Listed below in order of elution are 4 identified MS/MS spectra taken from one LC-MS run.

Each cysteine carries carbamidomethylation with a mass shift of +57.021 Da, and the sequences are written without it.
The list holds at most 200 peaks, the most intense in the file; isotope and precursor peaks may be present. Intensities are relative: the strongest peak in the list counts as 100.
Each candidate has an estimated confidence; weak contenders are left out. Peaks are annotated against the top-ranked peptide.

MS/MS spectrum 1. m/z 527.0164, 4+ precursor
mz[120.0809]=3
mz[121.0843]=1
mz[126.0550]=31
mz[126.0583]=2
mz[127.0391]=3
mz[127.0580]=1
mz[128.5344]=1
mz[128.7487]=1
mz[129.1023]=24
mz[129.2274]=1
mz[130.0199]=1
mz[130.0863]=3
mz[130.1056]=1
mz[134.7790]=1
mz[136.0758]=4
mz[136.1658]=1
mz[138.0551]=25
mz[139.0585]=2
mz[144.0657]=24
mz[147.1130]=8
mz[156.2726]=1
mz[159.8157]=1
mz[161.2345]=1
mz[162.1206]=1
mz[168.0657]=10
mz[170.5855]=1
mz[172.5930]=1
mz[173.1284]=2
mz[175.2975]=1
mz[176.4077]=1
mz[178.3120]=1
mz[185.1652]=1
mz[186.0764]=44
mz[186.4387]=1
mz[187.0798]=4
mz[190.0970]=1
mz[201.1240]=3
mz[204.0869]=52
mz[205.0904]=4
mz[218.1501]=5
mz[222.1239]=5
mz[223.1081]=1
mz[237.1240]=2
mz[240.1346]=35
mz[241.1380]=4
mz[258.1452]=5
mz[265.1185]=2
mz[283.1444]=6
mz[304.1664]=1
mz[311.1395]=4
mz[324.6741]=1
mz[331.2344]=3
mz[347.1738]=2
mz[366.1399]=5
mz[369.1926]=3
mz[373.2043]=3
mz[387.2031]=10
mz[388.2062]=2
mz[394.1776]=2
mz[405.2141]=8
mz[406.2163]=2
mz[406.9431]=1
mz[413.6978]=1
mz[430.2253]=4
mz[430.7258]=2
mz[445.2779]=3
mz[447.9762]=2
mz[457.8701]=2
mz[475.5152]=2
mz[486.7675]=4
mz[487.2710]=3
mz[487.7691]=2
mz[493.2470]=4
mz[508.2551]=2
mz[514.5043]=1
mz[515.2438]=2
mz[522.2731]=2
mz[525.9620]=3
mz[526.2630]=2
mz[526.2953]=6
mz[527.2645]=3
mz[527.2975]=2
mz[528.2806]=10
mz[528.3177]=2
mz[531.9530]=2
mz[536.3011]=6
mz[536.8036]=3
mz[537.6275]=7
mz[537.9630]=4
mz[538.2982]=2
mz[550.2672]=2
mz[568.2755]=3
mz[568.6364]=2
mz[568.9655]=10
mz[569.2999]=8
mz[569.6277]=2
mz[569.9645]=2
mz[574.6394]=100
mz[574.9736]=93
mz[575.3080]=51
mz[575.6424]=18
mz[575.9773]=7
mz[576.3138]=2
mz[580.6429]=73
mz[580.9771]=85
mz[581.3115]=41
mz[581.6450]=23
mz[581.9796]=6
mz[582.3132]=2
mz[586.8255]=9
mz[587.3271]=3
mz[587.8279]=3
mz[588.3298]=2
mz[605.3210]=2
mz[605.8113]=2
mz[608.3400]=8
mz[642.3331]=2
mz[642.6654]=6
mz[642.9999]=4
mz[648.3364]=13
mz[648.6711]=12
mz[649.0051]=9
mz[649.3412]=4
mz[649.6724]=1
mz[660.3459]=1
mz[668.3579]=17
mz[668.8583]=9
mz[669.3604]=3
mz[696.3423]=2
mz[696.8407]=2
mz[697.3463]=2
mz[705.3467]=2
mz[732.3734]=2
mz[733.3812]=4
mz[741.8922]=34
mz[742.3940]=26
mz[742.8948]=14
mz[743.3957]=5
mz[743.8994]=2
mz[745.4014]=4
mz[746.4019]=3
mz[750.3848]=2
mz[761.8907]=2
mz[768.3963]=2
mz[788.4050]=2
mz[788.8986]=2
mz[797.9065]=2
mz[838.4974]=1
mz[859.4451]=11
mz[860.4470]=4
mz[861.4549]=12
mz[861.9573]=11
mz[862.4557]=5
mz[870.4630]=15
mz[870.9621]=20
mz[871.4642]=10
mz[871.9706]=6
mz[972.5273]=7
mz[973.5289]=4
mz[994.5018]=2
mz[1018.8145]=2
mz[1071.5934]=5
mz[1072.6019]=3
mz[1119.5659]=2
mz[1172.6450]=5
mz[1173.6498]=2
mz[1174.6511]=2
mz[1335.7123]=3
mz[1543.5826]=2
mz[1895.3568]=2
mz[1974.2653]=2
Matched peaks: 147.1130 = y1 +K, 218.1501 = y2 +A, 331.2344 = y3 +L, 445.2779 = y4 +N, 608.3400 = y5 +Y, 745.4014 = y6 +H, 373.2043 = y6++, 859.4451 = y7 +N, 430.2253 = y7++, 972.5273 = y8 +I, 486.7675 = y8++, 1071.5934 = y9 +V, 536.3011 = y9++, 1172.6450 = y10 +T, 586.8255 = y10++, 1335.7123 = y11 +Y, 668.3579 = y11++, 741.8922 = y12++ +F, 537.6275 = y13+++ +K, 258.1452 = b2 +EK, 405.2141 = b3 +F, 568.2755 = b4 +Y, 768.3963 = b6 +TV, 705.3467 = b11++, 761.8907 = b12++ +L, 129.1023 = y1-H2O, 130.0863 = y1-NH3, 201.1240 = y2-NH3, 733.3812 = y12-NH3++, 240.1346 = b2-H2O, 387.2031 = b3-H2O, 550.2672 = b4-H2O, 750.3848 = b6-H2O, 696.3423 = b11-H2O++, 696.8407 = b11-NH3++, 788.4050 = b13-H2O++, 138.0551 = HexNAc fragment, 144.0657 = HexNAc fragment, 168.0657 = HexNAc-2H2O, 186.0764 = HexNAc-H2O, 204.0869 = HexNAc, 366.1399 = HexHexNAc, 580.6429 = Y0+++, 870.4630 = Y0++, 237.1240 = int. YT-CO, 265.1185 = int. YT, 283.1444 = int. FY-CO, 311.1395 = int. FY, 120.0809 = Imm-F, 136.0758 = Imm-Y, 139.0585 = HexNAc fragment M+1, 187.0798 = HexNAc-H2O M+1, 205.0904 = HexNAc M+1, 241.1380 = b2-H2O M+1, 388.2062 = b3-H2O M+1, 406.2163 = b3 M+1, 430.7258 = y7++ M+1, 487.2710 = y8++ M+1, 487.7691 = y8++ M+2, 536.8036 = y9++ M+1, 537.9630 = y13+++ M+1, 538.2982 = y13+++ M+2, 580.9771 = Y0+++ M+1, 581.3115 = Y0+++ M+2, 581.6450 = Y0+++ M+3, 587.3271 = y10++ M+1, 587.8279 = y10++ M+2, 588.3298 = y10++ M+3, 668.8583 = y11++ M+1, 669.3604 = y11++ M+2, 697.3463 = b11-NH3++ M+1, 742.3940 = y12++ M+1, 742.8948 = y12++ M+2, 743.3957 = y12++ M+3, 746.4019 = y6 M+1, 860.4470 = y7 M+1, 870.9621 = Y0++ M+1, 871.4642 = Y0++ M+2, 871.9706 = Y0++ M+3, 973.5289 = y8 M+1, 1072.6019 = y9 M+1, 1173.6498 = y10 M+1, 1174.6511 = y10 M+2
Best match: EKFYT[Glycan:O-HexNAc1Hex1]VINHYNLAK (90%)
Calculated monoisotopic mass: 2104.0365 Da | Precursor error: +0.0 ppm | Cleavages seen: 13 of 13 | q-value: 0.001 | Neutral mass: 2104.036 Da

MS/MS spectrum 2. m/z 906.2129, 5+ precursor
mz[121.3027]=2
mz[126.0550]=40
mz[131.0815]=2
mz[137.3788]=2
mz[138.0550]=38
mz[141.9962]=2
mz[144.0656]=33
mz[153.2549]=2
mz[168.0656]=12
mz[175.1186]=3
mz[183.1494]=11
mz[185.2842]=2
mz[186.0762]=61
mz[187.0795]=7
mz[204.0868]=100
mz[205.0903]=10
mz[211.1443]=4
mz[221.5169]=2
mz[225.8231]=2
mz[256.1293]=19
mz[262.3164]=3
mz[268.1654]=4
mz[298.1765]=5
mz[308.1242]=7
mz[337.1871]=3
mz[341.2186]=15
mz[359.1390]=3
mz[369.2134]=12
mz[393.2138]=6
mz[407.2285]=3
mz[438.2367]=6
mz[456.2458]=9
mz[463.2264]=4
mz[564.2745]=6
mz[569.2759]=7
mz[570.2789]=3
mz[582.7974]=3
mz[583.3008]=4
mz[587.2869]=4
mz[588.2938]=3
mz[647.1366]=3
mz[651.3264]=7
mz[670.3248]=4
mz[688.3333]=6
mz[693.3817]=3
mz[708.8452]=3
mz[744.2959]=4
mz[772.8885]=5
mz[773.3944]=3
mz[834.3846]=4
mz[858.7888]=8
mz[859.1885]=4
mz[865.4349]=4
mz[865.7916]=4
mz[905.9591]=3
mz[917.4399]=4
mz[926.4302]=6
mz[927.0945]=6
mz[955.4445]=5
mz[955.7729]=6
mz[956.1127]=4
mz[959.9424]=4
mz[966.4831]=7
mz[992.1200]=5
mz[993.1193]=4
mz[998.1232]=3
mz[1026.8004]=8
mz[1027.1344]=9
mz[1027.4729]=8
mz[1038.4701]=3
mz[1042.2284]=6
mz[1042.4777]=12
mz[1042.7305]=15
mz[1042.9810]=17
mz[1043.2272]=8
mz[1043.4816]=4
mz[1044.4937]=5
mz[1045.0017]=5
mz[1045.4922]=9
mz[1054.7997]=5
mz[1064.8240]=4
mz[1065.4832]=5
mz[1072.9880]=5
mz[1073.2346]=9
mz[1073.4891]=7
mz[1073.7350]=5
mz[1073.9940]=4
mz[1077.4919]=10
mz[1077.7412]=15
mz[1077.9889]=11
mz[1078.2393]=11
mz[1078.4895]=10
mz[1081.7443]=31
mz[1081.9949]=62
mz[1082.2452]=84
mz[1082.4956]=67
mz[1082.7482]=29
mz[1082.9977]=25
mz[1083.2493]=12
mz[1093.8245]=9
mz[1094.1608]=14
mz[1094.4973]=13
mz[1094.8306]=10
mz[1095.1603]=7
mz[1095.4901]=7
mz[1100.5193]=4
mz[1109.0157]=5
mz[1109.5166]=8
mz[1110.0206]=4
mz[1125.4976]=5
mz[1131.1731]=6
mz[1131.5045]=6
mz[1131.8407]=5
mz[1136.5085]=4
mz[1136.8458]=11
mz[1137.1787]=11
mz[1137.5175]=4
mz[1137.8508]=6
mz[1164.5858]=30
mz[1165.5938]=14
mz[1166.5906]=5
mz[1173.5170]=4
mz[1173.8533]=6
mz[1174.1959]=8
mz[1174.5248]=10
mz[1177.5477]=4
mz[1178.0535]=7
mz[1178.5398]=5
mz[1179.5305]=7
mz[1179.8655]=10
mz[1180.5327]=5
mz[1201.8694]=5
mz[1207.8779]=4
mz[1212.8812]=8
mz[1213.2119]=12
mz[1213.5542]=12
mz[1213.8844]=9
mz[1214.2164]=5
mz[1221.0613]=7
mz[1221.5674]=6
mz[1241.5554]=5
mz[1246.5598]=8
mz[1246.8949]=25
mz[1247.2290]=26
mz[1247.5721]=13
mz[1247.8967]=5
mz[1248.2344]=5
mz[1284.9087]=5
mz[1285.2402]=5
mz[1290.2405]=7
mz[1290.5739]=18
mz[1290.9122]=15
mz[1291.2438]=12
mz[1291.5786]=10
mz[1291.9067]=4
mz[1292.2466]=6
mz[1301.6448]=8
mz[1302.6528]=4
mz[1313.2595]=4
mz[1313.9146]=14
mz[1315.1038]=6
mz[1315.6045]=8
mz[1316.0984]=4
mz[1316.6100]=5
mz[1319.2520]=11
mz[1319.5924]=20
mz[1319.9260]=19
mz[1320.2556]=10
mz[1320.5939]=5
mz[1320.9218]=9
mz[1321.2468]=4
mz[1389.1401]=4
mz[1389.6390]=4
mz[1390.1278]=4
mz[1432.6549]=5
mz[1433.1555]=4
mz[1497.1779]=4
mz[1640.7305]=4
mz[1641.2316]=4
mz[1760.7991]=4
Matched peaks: 175.1186 = y1 +R, 463.2264 = y4 +SSN, 564.2745 = y5 +T, 865.4349 = y8 +STL, 966.4831 = y9 +T, 1164.5858 = y11 +PT, 582.7974 = y11++, 1301.6448 = y12 +H, 651.3264 = y12++, 708.8452 = y13++ +D, 772.8885 = y14++ +K, 1044.4937 = y19++, 1109.0157 = y20++ +E, 1177.5477 = y21++ +H, 1221.0613 = y22++ +S, 1315.1038 = y24++ +ST, 1026.8004 = y28+++, 1064.8240 = y29+++ +N, 1093.8245 = y30+++ +S, 1136.5085 = y31+++ +Q, 1212.8812 = y33+++ +TQ, 1290.2405 = y35+++ +MT, 1319.2520 = y36+++ +S, 256.1293 = b3 +TGP, 369.2134 = b4 +L, 456.2458 = b5 +S, 587.2869 = b6 +M, 688.3333 = b7 +T, 917.4399 = b9 +TQ, 1045.4922 = b10 +Q, 438.2367 = b5-H2O, 569.2759 = b6-H2O, 670.3248 = b7-H2O, 341.2186 = a4, 138.0550 = HexNAc fragment, 144.0656 = HexNAc fragment, 168.0656 = HexNAc-2H2O, 186.0762 = HexNAc-H2O, 204.0868 = HexNAc, 1081.7443 = Y0++++, 183.1494 = int. PL-CO, 211.1443 = int. PL, 268.1654 = int. GPL, 298.1765 = int. PLS, 187.0795 = HexNAc-H2O M+1, 205.0903 = HexNAc M+1, 570.2789 = b6-H2O M+1, 583.3008 = y11++ M+1, 773.3944 = y14++ M+1, 1027.1344 = y28+++ M+1, 1027.4729 = y28+++ M+2, 1045.0017 = y19++ M+1, 1081.9949 = Y0++++ M+1, 1082.2452 = Y0++++ M+2, 1082.4956 = Y0++++ M+3, 1094.1608 = y30+++ M+1, 1094.4973 = y30+++ M+2, 1094.8306 = y30+++ M+3, 1109.5166 = y20++ M+1, 1110.0206 = y20++ M+2, 1136.8458 = y31+++ M+1, 1137.1787 = y31+++ M+2, 1137.5175 = y31+++ M+3, 1165.5938 = y11 M+1, 1166.5906 = y11 M+2, 1178.0535 = y21++ M+1, 1213.2119 = y33+++ M+1, 1213.5542 = y33+++ M+2, 1213.8844 = y33+++ M+3, 1221.5674 = y22++ M+1, 1290.5739 = y35+++ M+1, 1290.9122 = y35+++ M+2, 1291.2438 = y35+++ M+3, 1302.6528 = y12 M+1, 1315.6045 = y24++ M+1, 1316.0984 = y24++ M+2, 1316.6100 = y24++ M+3, 1319.5924 = y36+++ M+1, 1319.9260 = y36+++ M+2, 1320.2556 = y36+++ M+3
Best match: TGPLSMTTQQSNSQSFSTSHEGLEEDKDHPTTSTLTSSNR with O-linked sugar of composition HexNAc1 (+203.079 Da); the site is not settled (90%)
Neutral mass: 4526.028 Da

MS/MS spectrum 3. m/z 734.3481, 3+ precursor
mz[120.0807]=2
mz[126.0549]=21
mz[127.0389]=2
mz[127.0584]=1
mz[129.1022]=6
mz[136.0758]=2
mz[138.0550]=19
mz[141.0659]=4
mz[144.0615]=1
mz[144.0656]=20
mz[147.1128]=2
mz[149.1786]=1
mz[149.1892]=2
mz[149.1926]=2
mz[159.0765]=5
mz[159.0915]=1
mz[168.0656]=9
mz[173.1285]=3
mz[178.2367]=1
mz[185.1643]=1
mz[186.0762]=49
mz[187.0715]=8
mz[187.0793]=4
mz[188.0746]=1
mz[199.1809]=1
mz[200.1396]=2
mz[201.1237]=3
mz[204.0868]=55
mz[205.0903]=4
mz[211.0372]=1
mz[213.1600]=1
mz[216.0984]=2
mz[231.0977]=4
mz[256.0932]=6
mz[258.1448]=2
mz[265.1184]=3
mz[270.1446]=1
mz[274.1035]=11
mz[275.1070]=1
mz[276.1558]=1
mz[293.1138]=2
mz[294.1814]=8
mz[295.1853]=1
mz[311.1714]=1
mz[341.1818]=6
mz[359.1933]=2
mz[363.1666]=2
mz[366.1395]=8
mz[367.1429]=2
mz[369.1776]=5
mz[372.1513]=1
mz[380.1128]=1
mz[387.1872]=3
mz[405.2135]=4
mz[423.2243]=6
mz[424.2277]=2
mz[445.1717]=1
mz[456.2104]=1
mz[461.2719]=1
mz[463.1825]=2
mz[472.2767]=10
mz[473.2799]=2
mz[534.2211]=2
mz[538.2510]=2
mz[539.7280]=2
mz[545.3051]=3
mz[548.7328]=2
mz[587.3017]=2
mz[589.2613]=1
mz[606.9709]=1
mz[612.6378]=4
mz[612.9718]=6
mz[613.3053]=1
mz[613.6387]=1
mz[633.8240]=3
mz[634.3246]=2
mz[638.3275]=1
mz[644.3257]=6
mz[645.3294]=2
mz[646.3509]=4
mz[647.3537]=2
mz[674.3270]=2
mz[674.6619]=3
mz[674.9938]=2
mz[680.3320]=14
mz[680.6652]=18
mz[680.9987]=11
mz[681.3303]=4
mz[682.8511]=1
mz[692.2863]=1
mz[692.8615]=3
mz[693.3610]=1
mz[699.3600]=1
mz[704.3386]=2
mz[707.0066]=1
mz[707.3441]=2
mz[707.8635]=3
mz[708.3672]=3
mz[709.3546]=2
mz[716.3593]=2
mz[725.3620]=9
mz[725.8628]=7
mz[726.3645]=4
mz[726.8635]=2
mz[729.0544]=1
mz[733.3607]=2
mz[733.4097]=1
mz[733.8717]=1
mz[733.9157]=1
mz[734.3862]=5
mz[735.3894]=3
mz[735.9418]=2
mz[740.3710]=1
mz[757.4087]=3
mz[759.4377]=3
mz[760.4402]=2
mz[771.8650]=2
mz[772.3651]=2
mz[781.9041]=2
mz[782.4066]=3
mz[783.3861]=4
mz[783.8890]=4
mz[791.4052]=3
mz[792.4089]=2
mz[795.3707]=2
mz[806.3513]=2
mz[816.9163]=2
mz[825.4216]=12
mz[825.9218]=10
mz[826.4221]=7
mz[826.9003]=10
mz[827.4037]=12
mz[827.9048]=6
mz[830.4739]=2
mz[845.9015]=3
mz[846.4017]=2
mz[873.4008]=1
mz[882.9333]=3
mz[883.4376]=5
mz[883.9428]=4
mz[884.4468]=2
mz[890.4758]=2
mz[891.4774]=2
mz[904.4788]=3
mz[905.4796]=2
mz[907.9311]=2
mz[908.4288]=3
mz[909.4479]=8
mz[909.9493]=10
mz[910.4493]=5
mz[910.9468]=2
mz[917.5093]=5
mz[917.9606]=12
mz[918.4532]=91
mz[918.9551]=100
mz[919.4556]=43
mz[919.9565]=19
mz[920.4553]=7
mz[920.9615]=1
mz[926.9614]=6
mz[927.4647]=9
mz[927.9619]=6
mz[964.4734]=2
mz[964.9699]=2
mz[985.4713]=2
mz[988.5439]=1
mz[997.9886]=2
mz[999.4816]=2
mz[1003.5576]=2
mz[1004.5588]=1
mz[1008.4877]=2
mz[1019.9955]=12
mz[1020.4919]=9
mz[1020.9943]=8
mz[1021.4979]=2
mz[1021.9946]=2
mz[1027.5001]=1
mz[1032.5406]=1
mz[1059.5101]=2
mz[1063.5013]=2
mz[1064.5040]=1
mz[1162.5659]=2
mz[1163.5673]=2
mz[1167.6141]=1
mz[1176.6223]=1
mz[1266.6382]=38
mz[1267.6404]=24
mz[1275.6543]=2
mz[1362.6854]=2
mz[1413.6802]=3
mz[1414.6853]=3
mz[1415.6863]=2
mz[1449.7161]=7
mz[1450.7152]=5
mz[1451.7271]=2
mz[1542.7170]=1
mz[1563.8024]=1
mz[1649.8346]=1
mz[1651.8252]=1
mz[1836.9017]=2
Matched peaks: 147.1128 = y1 +K, 294.1814 = y2 +F, 423.2243 = y3 +E, 538.2510 = y4 +D, 806.3513 = y6 +HM, 1063.5013 = y8 +TR, 1162.5659 = y9 +V, 1275.6543 = y10 +L, 1362.6854 = y11 +S, 1449.7161 = y12 +S, 725.3620 = y12++, 781.9041 = y13++ +L, 825.4216 = y14++ +S, 882.9333 = y15++ +D, 187.0715 = b2 +AD, 274.1035 = b3 +S, 387.1872 = b4 +L, 1413.6802 = b13, 771.8650 = b14++ +E, 129.1022 = y1-H2O, 405.2135 = y3-H2O, 716.3593 = y12-H2O++, 256.0932 = b3-H2O, 369.1776 = b4-H2O, 159.0765 = a2, 359.1933 = a4, 138.0550 = HexNAc fragment, 144.0656 = HexNAc fragment, 168.0656 = HexNAc-2H2O, 186.0762 = HexNAc-H2O, 204.0868 = HexNAc, 366.1395 = HexHexNAc, 612.6378 = Y0+++, 680.3320 = Y1+++, 918.4532 = Y0++, 1019.9955 = Y1++, 173.1285 = int. SL-CO, 185.1643 = int. LV-CO, 201.1237 = int. SL, 213.1600 = int. LV, 120.0807 = Imm-F, 187.0793 = HexNAc-H2O M+1, 188.0746 = b2 M+1, 205.0903 = HexNAc M+1, 275.1070 = b3 M+1, 295.1853 = y2 M+1, 367.1429 = HexHexNAc M+1, 424.2277 = y3 M+1, 612.9718 = Y0+++ M+1, 613.3053 = Y0+++ M+2, 613.6387 = Y0+++ M+3, 680.6652 = Y1+++ M+1, 680.9987 = Y1+++ M+2, 681.3303 = Y1+++ M+3, 725.8628 = y12++ M+1, 726.3645 = y12++ M+2, 726.8635 = y12++ M+3, 772.3651 = b14++ M+1, 782.4066 = y13++ M+1, 825.9218 = y14++ M+1, 826.4221 = y14++ M+2, 883.4376 = y15++ M+1, 883.9428 = y15++ M+2, 884.4468 = y15++ M+3, 918.9551 = Y0++ M+1, 919.4556 = Y0++ M+2, 919.9565 = Y0++ M+3, 1020.4919 = Y1++ M+1, 1020.9943 = Y1++ M+2, 1021.4979 = Y1++ M+3, 1064.5040 = y8 M+1, 1163.5673 = y9 M+1, 1414.6853 = b13 M+1, 1415.6863 = b13 M+2, 1450.7152 = y12 M+1, 1451.7271 = y12 M+2
Best match: ADSLSSLVTRHMDEFK, carrying O-linked sugar of composition HexNAc1Hex1 (+365.132 Da) at an undetermined site (90%)
Neutral mass: 2200.022 Da

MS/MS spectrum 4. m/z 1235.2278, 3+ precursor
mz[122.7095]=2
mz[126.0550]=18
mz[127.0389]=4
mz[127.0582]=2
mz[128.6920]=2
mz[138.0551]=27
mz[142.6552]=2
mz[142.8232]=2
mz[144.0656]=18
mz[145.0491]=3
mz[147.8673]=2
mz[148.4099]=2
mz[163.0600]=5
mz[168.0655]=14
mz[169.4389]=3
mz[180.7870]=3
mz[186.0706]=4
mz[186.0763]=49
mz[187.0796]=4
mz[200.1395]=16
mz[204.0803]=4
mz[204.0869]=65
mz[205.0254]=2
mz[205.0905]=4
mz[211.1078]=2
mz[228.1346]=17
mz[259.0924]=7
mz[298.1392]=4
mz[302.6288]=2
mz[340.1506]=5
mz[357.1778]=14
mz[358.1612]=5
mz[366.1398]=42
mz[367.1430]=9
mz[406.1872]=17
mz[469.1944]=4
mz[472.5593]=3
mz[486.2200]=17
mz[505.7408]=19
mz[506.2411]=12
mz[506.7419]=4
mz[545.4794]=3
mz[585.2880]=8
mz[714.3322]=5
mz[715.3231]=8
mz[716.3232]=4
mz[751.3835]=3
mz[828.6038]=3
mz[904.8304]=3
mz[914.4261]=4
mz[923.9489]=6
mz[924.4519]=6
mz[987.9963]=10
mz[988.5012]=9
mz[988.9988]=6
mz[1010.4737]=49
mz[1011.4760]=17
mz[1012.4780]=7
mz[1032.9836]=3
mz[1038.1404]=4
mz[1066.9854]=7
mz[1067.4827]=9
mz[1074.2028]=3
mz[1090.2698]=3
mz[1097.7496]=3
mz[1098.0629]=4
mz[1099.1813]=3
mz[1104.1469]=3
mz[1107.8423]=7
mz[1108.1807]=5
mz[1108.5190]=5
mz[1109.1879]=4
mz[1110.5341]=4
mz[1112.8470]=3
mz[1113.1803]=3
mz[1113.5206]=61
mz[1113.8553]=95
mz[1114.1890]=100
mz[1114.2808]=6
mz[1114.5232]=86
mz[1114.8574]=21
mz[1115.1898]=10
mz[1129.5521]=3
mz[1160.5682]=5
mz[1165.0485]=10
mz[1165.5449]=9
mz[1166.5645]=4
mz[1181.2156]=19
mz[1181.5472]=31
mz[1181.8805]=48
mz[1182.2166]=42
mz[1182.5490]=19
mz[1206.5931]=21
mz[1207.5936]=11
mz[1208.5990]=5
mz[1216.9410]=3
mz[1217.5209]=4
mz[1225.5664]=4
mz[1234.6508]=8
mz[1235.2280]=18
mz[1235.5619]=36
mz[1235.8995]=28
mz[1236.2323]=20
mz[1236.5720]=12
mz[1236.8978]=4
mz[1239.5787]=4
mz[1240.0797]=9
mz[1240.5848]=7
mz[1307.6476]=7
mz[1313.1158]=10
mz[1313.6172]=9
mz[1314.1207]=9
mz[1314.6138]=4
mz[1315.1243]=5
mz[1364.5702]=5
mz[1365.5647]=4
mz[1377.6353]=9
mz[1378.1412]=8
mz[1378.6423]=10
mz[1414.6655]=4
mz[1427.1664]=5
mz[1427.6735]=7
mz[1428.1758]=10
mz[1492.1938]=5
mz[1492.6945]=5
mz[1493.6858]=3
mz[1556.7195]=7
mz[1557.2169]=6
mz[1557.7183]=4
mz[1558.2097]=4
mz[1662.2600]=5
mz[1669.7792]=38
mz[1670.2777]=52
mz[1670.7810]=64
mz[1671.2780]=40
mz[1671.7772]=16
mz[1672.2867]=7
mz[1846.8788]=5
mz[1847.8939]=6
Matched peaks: 406.1872 = y3 +ACR, 715.3231 = y6 +PPD, 358.1612 = y6++, 1010.4737 = y9 +PPT, 505.7408 = y9++, 1206.5931 = y11 +PV, 1307.6476 = y12 +T, 1846.8788 = y17, 923.9489 = y17++, 987.9963 = y18++ +K, 1239.5787 = y22++, 1313.1158 = y23++ +F, 1377.6353 = y24++ +E, 1427.1664 = y25++ +V, 228.1346 = b2 +NL, 357.1778 = b3 +E, 486.2200 = b4 +E, 585.2880 = b5 +V, 714.3322 = b6 +E, 1364.5702 = b11, 1066.9854 = b18++, 1165.0485 = b20++ +PV, 211.1078 = b2-NH3, 340.1506 = b3-NH3, 469.1944 = b4-NH3, 200.1395 = a2, 138.0551 = HexNAc fragment, 144.0656 = HexNAc fragment, 168.0655 = HexNAc-2H2O, 186.0763 = HexNAc-H2O, 204.0869 = HexNAc, 366.1398 = HexHexNAc, 1113.5206 = Y0+++, 1181.2156 = Y1+++, 1669.7792 = Y0++, 1235.2280 = prec+++, 259.0924 = int. EE, 187.0796 = HexNAc-H2O M+1, 205.0905 = HexNAc M+1, 367.1430 = HexHexNAc M+1, 506.2411 = y9++ M+1, 506.7419 = y9++ M+2, 716.3232 = y6 M+1, 924.4519 = y17++ M+1, 988.5012 = y18++ M+1, 988.9988 = y18++ M+2, 1011.4760 = y9 M+1, 1012.4780 = y9 M+2, 1067.4827 = b18++ M+1, 1113.8553 = Y0+++ M+1, 1114.1890 = Y0+++ M+2, 1114.5232 = Y0+++ M+3, 1165.5449 = b20++ M+1, 1181.5472 = Y1+++ M+1, 1181.8805 = Y1+++ M+2, 1182.2166 = Y1+++ M+3, 1207.5936 = y11 M+1, 1208.5990 = y11 M+2, 1235.5619 = prec+++ M+1, 1235.8995 = prec+++ M+2, 1236.2323 = prec+++ M+3, 1240.0797 = y22++ M+1, 1240.5848 = y22++ M+2, 1313.6172 = y23++ M+1, 1314.1207 = y23++ M+2, 1314.6138 = y23++ M+3, 1365.5647 = b11 M+1, 1378.1412 = y24++ M+1, 1378.6423 = y24++ M+2, 1427.6735 = y25++ M+1, 1428.1758 = y25++ M+2, 1670.2777 = Y0++ M+1, 1670.7810 = Y0++ M+2, 1671.2780 = Y0++ M+3, 1847.8939 = y17 M+1
Best match: NLEEVEFCVEDKPGTHFTPVPPTPPDACR with O-linked sugar of composition HexNAc1Hex1 (+365.132 Da) (unlocalised) (90%)
Neutral mass: 3702.662 Da

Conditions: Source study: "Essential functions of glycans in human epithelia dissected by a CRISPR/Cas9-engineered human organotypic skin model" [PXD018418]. The sample analysed here came from Homo sapiens. Human N/TERT-1 keratinocytes, used to build CRISPR/Cas9-engineered organotypic skin tissues, were profiled for O-GalNAc glycoproteome. Digests were desialylated, enriched by Jacalin lectin weak affinity chromatography and fractionated at high pH before ETD/HCD analysis. Enzyme used for proteolysis: trypsin. MS used: Orbitrap Fusion Lumos.